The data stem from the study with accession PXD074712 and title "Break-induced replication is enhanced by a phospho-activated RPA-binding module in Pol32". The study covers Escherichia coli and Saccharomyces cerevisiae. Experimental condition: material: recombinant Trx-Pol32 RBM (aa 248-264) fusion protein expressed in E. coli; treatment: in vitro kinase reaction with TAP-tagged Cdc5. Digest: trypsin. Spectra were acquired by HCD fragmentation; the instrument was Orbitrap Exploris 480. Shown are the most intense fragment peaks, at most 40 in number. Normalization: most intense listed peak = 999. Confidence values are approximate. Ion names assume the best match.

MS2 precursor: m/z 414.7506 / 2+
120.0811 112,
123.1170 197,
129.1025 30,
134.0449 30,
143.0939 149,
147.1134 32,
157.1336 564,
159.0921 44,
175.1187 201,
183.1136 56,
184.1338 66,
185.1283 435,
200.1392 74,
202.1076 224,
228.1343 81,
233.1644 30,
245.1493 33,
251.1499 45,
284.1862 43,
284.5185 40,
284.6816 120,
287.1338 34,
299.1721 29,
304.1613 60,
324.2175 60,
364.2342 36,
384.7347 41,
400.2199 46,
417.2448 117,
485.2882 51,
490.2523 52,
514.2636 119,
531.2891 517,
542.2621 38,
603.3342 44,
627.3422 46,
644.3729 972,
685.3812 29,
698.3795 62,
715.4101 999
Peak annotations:
  175.1187 y1
  304.1613 y2
  417.2448 y3
  531.2891 y4
  644.3729 y5
  715.4101 y6
  185.1283 b2
  287.1338 y2-NH3
  400.2199 y3-NH3
  514.2636 y4-NH3
  627.3422 y5-NH3
  698.3795 y6-NH3
  157.1336 a2
  200.1392 int LN-CO
  228.1343 int LN
  299.1721 int ALN
Interpretation: IALNLER
Certainty: 99%
Chemical formula: C36H65N11O11 | Monoisotopic mass: 827.4865 Da | Error: +0.2 ppm | Species: Escherichia coli | Observed mass: 827.487 Da | Specificity: one end was not made by the enzyme | Order not shown by the fragments: none